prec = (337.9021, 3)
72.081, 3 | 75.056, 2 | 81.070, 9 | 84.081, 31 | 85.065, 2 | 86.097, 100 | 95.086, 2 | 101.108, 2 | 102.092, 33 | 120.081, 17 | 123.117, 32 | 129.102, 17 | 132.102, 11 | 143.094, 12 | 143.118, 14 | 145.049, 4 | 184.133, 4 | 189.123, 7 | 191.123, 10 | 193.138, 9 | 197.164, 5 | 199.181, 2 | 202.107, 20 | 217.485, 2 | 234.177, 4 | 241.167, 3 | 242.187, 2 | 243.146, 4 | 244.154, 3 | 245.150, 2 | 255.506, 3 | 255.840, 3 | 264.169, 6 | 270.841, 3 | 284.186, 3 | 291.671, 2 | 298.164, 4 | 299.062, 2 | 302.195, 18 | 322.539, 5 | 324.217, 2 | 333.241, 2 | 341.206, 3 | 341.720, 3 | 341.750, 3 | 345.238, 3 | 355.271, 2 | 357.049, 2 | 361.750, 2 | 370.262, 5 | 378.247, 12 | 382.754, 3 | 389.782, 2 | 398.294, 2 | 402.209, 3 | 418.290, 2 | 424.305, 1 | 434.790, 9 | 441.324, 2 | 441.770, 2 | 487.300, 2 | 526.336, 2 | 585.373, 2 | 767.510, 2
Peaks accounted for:
- y1 +I, 132.102
- y2 +G, 189.123
- b2 +KL, 242.187
- b3 +L, 355.271
- a1, 101.108
- imm K-NH3, 84.081
- imm L/I, 86.097
Peptide: KLLKNLIGI (0.85) / another sequence or form (0.15)
Monoisotopic mass: 1010.6852 Da
Explained intensity: 32%
Protein's organism: Homo sapiens

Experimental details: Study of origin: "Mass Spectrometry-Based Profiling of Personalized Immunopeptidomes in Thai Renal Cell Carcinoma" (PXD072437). The biological material was derived from Homo sapiens. Immunopeptidomes of renal cell carcinoma tumours from 13 patients were profiled to find tumour-specific HLA class I ligands and neoantigens. Patient exome sequencing gave personalised protein databases. Peptides were identified by database search and de novo sequencing, and each tumour's peptides were fractionated and run as a fraction series. The sample: material: kidney tumour tissue; clinical group: renal cell carcinoma; extract: HLA class I immunopeptides (W6/32 immunoprecipitation); fraction: 6. Undigested sample; no protease applied. Tandem mass spectra were obtained on Q Exactive HF.